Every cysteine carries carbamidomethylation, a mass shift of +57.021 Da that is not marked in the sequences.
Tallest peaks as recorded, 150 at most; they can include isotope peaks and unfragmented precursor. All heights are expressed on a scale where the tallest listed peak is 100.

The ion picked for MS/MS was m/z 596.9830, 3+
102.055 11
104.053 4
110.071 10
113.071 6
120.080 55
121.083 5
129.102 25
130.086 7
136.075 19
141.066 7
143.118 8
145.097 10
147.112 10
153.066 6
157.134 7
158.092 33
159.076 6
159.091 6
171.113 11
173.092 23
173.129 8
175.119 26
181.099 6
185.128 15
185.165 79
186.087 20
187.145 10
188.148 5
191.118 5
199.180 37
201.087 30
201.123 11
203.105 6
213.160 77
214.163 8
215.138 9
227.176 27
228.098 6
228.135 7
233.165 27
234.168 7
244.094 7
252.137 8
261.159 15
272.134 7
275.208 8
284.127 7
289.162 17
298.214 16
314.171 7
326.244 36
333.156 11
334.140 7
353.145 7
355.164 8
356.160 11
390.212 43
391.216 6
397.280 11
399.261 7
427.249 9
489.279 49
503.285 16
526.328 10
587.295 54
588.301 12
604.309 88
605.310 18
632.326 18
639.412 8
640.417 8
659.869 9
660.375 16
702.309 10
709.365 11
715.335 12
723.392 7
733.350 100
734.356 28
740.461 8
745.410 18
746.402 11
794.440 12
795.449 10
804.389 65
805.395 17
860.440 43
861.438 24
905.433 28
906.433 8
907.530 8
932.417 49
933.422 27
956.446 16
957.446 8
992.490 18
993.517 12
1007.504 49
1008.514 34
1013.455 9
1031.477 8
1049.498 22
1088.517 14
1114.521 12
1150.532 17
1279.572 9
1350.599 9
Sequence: IVILAETGSTAEDVTNR
Certainty: 0.99
Modified residues: none
Elemental formula: C75H129N21O29
Theoretical neutral mass: 1787.9265 Da
Cleavages seen: 14 of 16
From protein: C3H1-type domain-containing protein (TGME49_306400, S8G6X4)
Position in protein: 749-765
Protein's organism: Toxoplasma gondii
Neutral mass: 1787.927 Da
Assignments: y1+ 175.12 | y2+ 289.16 | y3+ 390.21 | y4+ 489.28 | y5+ 604.31 | y6+ 733.35 | y7+ 804.39 | y8+ 905.43 | y10+ 1049.50 | y11+ 1150.53 | y12+ 1279.57 | y13+ 1350.60 | b2+ 213.16 | b3+ 326.24 | b6+ 639.41 | b7+ 740.46 | y1-NH3+ 158.09 | y2-NH3+ 272.13 | y6-H2O+ 715.34 | y10-H2O+ 1031.48 | a2+ 185.17 | int(TG-H2O) 141.07 | int(TA-CO) 145.10 | int(LA-CO) 157.13 | int(TG) 159.08 | int(TA) 173.09 | int(VT-CO) 173.13 | int(LA) 185.13 | int(IL-CO) 199.18 | int(AE) 201.09 | int(VT) 201.12 | int(IL) 227.18 | int(ILA) 298.21 | int(LAE) 314.17 | int(VILA) 397.28 | imm. E 102.06 | b2+ isotope 214.16 | y3+ isotope 391.22 | y5+ isotope 605.31 | y6+ isotope 734.36 | y7+ isotope 805.40 | y8+ isotope 906.43

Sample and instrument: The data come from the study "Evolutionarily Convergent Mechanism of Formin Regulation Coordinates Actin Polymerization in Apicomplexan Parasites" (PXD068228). organism=Toxoplasma gondii ME49. Conditions of this sample: strain: ME49; extract: in-gel tryptic digest. The proteins were cleaved with trypsin. The data come from Orbitrap Eclipse.